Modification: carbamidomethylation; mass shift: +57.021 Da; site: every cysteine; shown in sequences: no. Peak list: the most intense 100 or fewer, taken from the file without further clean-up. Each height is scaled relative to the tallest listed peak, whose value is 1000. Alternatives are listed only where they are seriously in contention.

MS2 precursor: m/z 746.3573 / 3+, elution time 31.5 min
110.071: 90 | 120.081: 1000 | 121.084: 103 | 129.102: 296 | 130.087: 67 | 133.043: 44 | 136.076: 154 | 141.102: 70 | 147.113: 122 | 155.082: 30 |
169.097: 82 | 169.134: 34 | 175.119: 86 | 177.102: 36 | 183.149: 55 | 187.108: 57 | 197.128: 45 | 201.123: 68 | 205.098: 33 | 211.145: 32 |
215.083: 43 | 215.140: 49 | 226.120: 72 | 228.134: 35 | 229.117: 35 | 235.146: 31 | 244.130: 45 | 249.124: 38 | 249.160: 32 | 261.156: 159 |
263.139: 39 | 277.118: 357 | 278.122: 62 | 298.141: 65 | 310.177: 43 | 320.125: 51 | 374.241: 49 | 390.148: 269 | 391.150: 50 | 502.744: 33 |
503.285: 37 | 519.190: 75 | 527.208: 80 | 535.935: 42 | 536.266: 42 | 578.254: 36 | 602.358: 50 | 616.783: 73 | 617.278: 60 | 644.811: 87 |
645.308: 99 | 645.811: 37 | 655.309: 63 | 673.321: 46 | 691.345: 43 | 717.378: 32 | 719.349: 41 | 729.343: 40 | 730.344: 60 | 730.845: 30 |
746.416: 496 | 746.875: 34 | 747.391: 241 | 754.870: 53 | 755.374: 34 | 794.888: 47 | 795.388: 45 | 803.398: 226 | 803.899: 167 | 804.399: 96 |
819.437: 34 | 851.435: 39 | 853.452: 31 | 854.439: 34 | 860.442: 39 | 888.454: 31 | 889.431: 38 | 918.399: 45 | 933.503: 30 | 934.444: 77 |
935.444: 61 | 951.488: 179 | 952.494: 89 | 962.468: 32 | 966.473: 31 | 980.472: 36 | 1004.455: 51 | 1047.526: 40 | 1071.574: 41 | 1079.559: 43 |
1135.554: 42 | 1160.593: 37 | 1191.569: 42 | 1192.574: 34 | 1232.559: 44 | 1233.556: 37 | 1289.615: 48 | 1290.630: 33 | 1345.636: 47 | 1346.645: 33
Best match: not identified

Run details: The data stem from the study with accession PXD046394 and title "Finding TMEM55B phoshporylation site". The material is from Homo sapiens. Conditions of this sample: strain: U2OS; material: cells; genotype: TMEM55B wild type-GFP expression (adenovirus); treatment: sodium arsenite; dose: 300 µM; time: 2 h; extract: GFP pull-down, gel band, chymotrypsin digest. Fragment spectra were generated by HCD and measured on Orbitrap Fusion Lumos.